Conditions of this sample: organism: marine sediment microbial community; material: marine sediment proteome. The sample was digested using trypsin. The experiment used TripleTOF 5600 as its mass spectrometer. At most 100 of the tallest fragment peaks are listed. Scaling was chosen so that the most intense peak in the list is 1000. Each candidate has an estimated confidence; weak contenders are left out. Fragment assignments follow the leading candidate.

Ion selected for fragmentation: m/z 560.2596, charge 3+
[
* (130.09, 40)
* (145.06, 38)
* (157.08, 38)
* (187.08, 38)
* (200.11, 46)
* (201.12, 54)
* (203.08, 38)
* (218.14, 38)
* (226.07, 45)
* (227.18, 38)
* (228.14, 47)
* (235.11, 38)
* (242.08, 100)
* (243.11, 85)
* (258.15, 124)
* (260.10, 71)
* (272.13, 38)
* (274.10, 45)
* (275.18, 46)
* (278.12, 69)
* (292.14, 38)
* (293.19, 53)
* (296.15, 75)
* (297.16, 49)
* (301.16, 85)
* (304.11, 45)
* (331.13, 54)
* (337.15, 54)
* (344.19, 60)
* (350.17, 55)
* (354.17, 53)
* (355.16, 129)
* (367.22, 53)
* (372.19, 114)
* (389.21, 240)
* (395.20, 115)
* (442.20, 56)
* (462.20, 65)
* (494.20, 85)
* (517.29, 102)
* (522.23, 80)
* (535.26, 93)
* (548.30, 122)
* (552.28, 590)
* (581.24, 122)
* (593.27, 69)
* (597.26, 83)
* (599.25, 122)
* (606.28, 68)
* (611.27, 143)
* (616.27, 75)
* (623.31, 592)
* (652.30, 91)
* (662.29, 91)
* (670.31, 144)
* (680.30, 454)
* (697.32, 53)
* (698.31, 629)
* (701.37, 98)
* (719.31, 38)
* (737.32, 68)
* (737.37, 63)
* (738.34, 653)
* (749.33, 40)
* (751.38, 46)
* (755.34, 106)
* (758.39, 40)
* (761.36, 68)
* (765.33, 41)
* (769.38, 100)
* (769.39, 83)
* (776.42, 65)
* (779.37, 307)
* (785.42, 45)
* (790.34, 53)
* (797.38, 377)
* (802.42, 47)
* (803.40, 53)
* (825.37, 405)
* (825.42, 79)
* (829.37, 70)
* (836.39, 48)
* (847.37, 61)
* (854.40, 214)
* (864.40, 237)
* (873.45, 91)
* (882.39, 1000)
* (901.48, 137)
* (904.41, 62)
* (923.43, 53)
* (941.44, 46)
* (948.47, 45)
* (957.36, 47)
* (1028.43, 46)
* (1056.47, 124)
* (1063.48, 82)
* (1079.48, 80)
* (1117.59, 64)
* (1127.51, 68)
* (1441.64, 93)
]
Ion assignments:
- 389.21: y3 +NQK
- 552.28: y4 +Y
- 623.31: y5 +A
- 738.34: y6 +D
- 825.37: y7 +S
- 882.39: y8 +G
- 790.34: y15^2
- 258.15: b3 +VTG
- 395.20: b4 +H
- 611.27: b6 +TD
- 698.31: b7 +S
- 797.38: b8 +V
- 854.40: b9 +G
- 941.44: b10 +S
- 1056.47: b11 +D
- 1127.51: b12 +A
- 130.09: y1-NH3
- 372.19: y3-NH3
- 535.26: y4-NH3
- 606.28: y5-NH3
- 864.40: y8-H2O
- 593.27: b6-H2O
- 680.30: b7-H2O
- 779.37: b8-H2O
- 836.39: b9-H2O
- 923.43: b10-H2O
- 670.31: a7
- 769.39: a8
- 145.06: int(GS)
- 235.11: int(AY)
- 243.11: int(NQ)
- 274.10: int(SDA)
- 331.13: int(GSDA)
Matches:
#1 VTGHTDSVGSDAYNQK | high
Share of listed intensity explained: 62%
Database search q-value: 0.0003
Order not fixed by the main ion series: T2-G3, T5-D6, N14-K16